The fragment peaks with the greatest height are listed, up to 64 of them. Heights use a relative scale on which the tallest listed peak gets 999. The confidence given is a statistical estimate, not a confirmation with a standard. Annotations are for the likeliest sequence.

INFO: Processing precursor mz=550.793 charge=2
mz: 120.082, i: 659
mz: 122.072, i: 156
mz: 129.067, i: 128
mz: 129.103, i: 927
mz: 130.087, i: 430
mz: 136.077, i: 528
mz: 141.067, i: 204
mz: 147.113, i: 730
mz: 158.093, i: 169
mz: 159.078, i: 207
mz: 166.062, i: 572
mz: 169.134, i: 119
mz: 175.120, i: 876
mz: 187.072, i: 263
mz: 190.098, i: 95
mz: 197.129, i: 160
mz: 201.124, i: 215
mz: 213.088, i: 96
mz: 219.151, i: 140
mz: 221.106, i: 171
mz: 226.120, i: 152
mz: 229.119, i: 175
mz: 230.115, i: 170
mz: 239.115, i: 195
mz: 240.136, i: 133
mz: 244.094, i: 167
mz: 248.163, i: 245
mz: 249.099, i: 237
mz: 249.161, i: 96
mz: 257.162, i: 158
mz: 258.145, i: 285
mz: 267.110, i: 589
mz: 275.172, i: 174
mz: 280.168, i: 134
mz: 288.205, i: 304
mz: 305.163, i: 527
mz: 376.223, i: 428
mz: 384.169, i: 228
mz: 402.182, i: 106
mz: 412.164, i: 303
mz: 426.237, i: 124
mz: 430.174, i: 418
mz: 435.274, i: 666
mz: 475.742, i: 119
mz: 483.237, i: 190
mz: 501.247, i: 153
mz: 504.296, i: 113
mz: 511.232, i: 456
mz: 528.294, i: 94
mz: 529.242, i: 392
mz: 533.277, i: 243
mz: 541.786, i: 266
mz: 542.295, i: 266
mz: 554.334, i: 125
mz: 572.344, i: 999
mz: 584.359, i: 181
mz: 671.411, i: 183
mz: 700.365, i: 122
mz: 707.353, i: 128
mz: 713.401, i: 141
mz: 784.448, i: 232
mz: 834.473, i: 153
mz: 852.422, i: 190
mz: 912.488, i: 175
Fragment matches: 147.113 (y1), 275.172 (y2), 376.223 (y3), 572.344 (y5), 671.411 (y6), 834.473 (y7), 166.062 (b1), 267.110 (b2), 430.174 (b3), 529.242 (b4), 129.103 (y1-H2O), 130.087 (y1-NH3), 257.162 (y2-H2O), 258.145 (y2-NH3), 554.334 (y5-H2O), 249.099 (b2-H2O), 412.164 (b3-H2O), 511.232 (b4-H2O), 707.353 (b6-H2O), 239.115 (a2), 402.182 (a3), 501.247 (a4), 541.786 (p-H2O++), 169.134 (VP-CO internal), 197.129 (VP internal), 201.124 (VT internal), 230.115 (TQ internal), 426.237 (PVTQ internal), 136.077 (imm Y)
Candidates:
1. [+27.9949]-HTYVPVTQK	good
Molecular formula: C50H77N13O15; Calculated mass: 1099.5662 Da; Bonds covered: 7 of 8; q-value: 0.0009; Order taken from the database: P5-V6

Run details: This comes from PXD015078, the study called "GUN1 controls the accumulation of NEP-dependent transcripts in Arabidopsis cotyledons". Material from Arabidopsis thaliana was analysed. Experimental condition: strain: Col-0; genotype: wild type; material: seedlings (cotyledons); treatment: lincomycin; time: 6 days after sowing; extract: soluble protein fraction. Digestion was done with trypsin. Spectra from Q Exactive.